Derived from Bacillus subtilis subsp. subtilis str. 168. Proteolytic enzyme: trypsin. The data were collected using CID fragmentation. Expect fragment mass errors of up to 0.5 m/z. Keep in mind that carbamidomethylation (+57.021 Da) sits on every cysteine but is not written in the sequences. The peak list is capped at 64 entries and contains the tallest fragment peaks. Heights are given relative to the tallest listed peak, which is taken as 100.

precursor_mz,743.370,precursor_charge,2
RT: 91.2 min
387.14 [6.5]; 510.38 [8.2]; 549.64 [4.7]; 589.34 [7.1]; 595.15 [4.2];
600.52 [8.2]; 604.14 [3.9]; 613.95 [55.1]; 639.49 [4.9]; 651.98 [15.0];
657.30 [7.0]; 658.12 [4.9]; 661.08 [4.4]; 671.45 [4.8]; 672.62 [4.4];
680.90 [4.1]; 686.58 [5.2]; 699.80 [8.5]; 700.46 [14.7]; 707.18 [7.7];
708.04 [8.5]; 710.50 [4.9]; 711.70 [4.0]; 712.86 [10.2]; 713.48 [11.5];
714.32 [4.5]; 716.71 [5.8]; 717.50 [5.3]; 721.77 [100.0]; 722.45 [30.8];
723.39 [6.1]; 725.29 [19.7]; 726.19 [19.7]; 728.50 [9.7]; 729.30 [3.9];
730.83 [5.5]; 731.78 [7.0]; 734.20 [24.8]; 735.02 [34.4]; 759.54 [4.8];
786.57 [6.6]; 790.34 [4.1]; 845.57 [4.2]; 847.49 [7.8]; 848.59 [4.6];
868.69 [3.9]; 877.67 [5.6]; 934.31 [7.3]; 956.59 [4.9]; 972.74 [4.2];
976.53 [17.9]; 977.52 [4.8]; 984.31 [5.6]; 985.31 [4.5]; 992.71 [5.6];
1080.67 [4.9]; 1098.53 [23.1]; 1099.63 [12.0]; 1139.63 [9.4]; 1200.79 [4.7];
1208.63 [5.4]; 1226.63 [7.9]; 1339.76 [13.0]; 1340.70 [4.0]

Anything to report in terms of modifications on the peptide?
Yes. To report: carbamylation on the N-terminus.

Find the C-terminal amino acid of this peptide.
K, that is, lysine.

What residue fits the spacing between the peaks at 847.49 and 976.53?
The observed gap, 129.04, agrees with the residue mass of glutamate (E), 129.04.

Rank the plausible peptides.
(+43.01)-TDNRGLFEYSLK, good

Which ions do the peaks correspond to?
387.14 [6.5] unknown; 510.38 [8.2] y4+; 549.64 [4.7] unknown; 589.34 [7.1] unknown; 595.15 [4.2] unknown;
600.52 [8.2] unknown; 604.14 [3.9] unknown; 613.95 [55.1] y10++ or b10++; 639.49 [4.9] y5+; 651.98 [15.0] unknown;
657.30 [7.0] unknown; 658.12 [4.9] unknown; 661.08 [4.4] unknown; 671.45 [4.8] y11++; 672.62 [4.4] unknown;
680.90 [4.1] unknown; 686.58 [5.2] unknown; 699.80 [8.5] unknown; 700.46 [14.7] b6+; 707.18 [7.7] unknown;
708.04 [8.5] unknown; 710.50 [4.9] unknown; 711.70 [4.0] unknown; 712.86 [10.2] unknown; 713.48 [11.5] unknown;
714.32 [4.5] unknown; 716.71 [5.8] unknown; 717.50 [5.3] unknown; 721.77 [100.0] unknown; 722.45 [30.8] unknown;
723.39 [6.1] unknown; 725.29 [19.7] unknown; 726.19 [19.7] unknown; 728.50 [9.7] unknown; 729.30 [3.9] unknown;
730.83 [5.5] unknown; 731.78 [7.0] unknown; 734.20 [24.8] precursor-H2O++; 735.02 [34.4] unknown; 759.54 [4.8] unknown;
786.57 [6.6] y6+; 790.34 [4.1] unknown; 845.57 [4.2] unknown; 847.49 [7.8] b7+; 848.59 [4.6] b7+ iso1;
868.69 [3.9] unknown; 877.67 [5.6] unknown; 934.31 [7.3] unknown; 956.59 [4.9] y8+; 972.74 [4.2] unknown;
976.53 [17.9] b8+; 977.52 [4.8] b8+ iso1; 984.31 [5.6] unknown; 985.31 [4.5] unknown; 992.71 [5.6] unknown;
1080.67 [4.9] unknown; 1098.53 [23.1] unknown; 1099.63 [12.0] unknown; 1139.63 [9.4] b9+; 1200.79 [4.7] unknown;
1208.63 [5.4] unknown; 1226.63 [7.9] unknown; 1339.76 [13.0] b11+; 1340.70 [4.0] b11+ iso1